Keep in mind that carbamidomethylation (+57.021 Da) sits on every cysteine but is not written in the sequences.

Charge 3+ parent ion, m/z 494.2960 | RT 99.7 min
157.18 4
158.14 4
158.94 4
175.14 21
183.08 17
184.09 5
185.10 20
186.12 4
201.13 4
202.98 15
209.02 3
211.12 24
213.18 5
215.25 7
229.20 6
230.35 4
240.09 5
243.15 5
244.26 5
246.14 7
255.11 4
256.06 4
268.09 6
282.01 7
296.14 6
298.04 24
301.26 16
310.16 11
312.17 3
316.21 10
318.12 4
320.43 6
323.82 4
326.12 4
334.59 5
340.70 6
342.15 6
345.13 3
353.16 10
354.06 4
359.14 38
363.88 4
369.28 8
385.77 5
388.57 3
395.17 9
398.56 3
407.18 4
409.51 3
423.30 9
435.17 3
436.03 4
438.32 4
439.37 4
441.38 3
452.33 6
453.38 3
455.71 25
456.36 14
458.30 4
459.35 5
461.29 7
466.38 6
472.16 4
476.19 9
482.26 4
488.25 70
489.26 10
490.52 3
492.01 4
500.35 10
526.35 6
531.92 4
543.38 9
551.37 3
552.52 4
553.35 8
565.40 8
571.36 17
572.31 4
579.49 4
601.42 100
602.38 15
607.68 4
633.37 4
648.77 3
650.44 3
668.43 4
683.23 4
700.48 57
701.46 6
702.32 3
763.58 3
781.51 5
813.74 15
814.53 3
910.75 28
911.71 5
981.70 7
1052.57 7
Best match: DSILAAPLVIEIAR (secure)
Modifications: none
Calculated mass: 1479.8661 Da
Mass error: +0.1 ppm
Explained intensity: 54%
Protein match: Inositol-3-phosphate synthase (BK022_13930, A0A1S1P4I2)
Organism: Methylorubrum extorquens
Order not fixed by the main ion series: D1-S2, L4-A5
Peak labels: 157.18 [y1-H2O] | 175.14 [y1] | 185.10 [b2-H2O] | 202.98 [b2] | 229.20 [y2-NH3] | 246.14 [y2] | 301.26 [y5 2+] | 316.21 [b3] | 359.14 [y3] | 455.71 [y8 2+] | 488.25 [y4] | 489.26 [y4 M+1] | 500.35 [b5] | 543.38 [a6] | 571.36 [b6] | 572.31 [b6 M+1] | 601.42 [y5] | 602.38 [y5 M+1] | 668.43 [b7] | 700.48 [y6] | 701.46 [y6 M+1] | 781.51 [b8] | 910.75 [y8] | 911.71 [y8 M+1] | 981.70 [y9]

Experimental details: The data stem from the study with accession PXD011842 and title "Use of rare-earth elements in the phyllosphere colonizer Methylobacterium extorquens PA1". The sample comes from Methylorubrum extorquens PA1. Recorded for this sample: strain: PA1; material: bacterial cells. Protease used: trypsin. Peptides were fragmented with HCD and the spectra were recorded on Orbitrap Fusion. Low-resolution MS/MS; allow 0.5 m/z on fragment masses.